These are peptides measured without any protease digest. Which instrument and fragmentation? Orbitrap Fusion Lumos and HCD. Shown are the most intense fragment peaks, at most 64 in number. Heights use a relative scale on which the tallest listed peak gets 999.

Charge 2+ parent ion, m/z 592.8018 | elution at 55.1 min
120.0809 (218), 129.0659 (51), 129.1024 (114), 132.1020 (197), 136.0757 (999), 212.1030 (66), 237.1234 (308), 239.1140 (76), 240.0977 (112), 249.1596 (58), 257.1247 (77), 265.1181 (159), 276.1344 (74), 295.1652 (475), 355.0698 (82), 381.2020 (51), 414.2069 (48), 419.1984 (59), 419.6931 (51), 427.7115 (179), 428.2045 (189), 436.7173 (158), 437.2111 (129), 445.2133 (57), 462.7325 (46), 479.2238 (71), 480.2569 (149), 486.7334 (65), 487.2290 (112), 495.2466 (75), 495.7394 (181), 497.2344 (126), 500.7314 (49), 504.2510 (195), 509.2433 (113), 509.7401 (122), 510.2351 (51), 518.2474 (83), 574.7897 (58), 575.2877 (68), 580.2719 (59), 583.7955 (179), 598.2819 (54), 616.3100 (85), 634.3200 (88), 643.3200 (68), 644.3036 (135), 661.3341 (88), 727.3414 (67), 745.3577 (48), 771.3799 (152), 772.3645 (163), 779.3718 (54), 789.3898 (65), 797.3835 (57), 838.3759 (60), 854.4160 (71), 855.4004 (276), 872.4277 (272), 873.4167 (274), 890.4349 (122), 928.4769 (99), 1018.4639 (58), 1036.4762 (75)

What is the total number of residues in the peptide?
A total of 9 residues.

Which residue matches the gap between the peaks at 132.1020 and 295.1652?
The distance between the peaks is 163.0632, which fits the residue mass of tyrosine (Y), 163.0633.

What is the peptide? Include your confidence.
{"QQKEFQTYI": "confident, 99%"}

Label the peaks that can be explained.
| m/z | ion |
|---|---|
| 132.1020 | y1 |
| 295.1652 | y2 |
| 928.4769 | y7 |
| 257.1247 | b2 |
| 661.3341 | b5 |
| 789.3898 | b6 |
| 890.4349 | b7 |
| 239.1140 | b2-H2O |
| 240.0977 | b2-NH3 |
| 497.2344 | b4-NH3 |
| 643.3200 | b5-H2O |
| 644.3036 | b5-NH3 |
| 771.3799 | b6-H2O |
| 772.3645 | b6-NH3 |
| 872.4277 | b7-H2O |
| 873.4167 | b7-NH3 |
| 436.7173 | b7-H2O++ |
| 437.2111 | b7-NH3++ |
| 1036.4762 | b8-NH3 |
| 518.2474 | b8-H2O++ |
| 583.7955 | parent-H2O++ |
| 237.1234 | internal TY-CO |
| 265.1181 | internal TY |
| 276.1344 | internal FQ |
| 120.0809 | imm(F) |
| 136.0757 | imm(Y) |

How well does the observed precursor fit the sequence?
The expected m/z is 592.8009, making the error +1.4 ppm.

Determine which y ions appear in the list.
y1, y2 and y7.

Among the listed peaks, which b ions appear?
b2, b5, b6 and b7.

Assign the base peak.
At m/z 136.0757 the ion is imm(Y), which denotes the immonium ion of tyrosine.